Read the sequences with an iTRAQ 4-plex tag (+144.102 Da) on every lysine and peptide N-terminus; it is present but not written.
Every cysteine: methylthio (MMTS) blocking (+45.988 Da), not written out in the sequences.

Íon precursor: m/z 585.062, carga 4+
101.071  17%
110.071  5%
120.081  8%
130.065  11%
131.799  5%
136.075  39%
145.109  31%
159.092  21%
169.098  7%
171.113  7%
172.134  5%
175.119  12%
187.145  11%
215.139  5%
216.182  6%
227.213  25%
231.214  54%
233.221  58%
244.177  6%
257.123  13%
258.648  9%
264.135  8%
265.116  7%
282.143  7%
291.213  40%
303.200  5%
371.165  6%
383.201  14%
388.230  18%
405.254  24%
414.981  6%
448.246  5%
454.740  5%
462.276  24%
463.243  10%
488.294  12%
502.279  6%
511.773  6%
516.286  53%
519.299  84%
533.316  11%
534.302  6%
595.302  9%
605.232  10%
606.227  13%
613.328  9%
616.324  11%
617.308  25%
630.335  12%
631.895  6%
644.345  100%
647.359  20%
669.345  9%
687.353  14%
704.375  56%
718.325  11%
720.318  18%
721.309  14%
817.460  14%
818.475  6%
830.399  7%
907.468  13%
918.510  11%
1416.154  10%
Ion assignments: 291.21 (y1+), 405.25 (y2+), 462.28 (y3+), 519.30 (y4+), 647.36 (y5+), 704.38 (y6+), 817.46 (y7+), 918.51 (y8+), 244.18 (b1+), 388.23 (b3+), 516.29 (b4+), 644.35 (b5+), 630.34 (y5-NH3+), 687.35 (y6-NH3+), 216.18 (a1+), 488.29 (a4+), 171.11 (int LG), 187.15 (int TL-CO), 215.14 (int TL), 257.12 (int QQ), 265.12 (int YT), 101.07 (Q immonium), 136.08 (Y immonium), 145.11 (intact tag)
Best match: VSGQQPTTLAEYTLGQGGNK (confidence 0.99)
Theoretical neutral mass: 2336.2216 Da | Explained intensity: 56% | Backbone bonds with an ion: 12 of 19 | Residues whose order the peaks leave open: S2-G3, P6-Y12

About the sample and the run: The study's record names Triticum aestivum and Triticum turgidum subsp. durum. Recorded for this sample: material: wholemeal flour (grain); extract: total extractable protein (50% 1-propanol, Tris-HCl, DTT), tryptic peptides; itraq mix: control cultivar (114, 116) and ATI-silenced line (115, 117). Cleaved with trypsin. Acquisition was done on Q Exactive HF.